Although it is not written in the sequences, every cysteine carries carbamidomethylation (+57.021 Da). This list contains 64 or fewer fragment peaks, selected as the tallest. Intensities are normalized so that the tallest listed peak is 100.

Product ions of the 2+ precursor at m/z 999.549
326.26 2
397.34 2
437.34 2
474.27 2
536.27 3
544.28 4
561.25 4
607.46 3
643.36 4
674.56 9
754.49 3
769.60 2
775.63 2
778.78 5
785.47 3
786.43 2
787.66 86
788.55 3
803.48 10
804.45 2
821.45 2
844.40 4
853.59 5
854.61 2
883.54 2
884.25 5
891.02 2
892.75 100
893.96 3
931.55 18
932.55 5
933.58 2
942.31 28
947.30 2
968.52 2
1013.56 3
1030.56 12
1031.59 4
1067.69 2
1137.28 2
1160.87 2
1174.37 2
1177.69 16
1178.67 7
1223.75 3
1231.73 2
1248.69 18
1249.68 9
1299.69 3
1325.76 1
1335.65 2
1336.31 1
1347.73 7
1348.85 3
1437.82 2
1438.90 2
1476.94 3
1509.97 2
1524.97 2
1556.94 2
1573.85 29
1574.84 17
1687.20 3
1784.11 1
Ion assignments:
* 397.34 = a4
* 474.27 = y4
* 544.28 = y5-NH3
* 561.25 = y5
* 674.56 = y12^2 or y6
* 785.47 = y7-H2O
* 787.66 = y14^2
* 803.48 = y7 or b8-H2O
* 821.45 = b8
* 883.54 = y16-H2O^2
* 892.75 = y16^2
* 931.55 = y8
* 932.55 = y8 M+1
* 942.31 = y17^2
* 968.52 = b9
* 1013.56 = y9-NH3
* 1030.56 = y9
* 1031.59 = y9 M+1
* 1067.69 = b10
* 1177.69 = y10
* 1231.73 = y11-NH3
* 1248.69 = y11
* 1249.68 = y11 M+1
* 1347.73 = y12
* 1348.85 = y12 M+1
* 1437.82 = b13
* 1438.90 = b13 M+1
* 1476.94 = y13
* 1573.85 = y14
* 1574.84 = y14 M+1
Likeliest peptide: DVPLPEVAFVKELSAQQK
Estimated confidence: near certain
Other contenders: nothing close
Calculated mass: 1997.0833 Da
Share of listed intensity explained: 82%
Backbone bonds with an ion: 11 of 17
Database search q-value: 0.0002
Stretches of unproven order: P3-L4, K11-L13, A15-K18

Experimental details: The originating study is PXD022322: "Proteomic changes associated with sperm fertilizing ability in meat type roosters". Material from Gallus gallus was analysed. The sample: material: spermatozoa. Digest: trypsin. Note that the instrument was LTQ Orbitrap Velos. Low-resolution MS/MS; allow 0.5 m/z on fragment masses.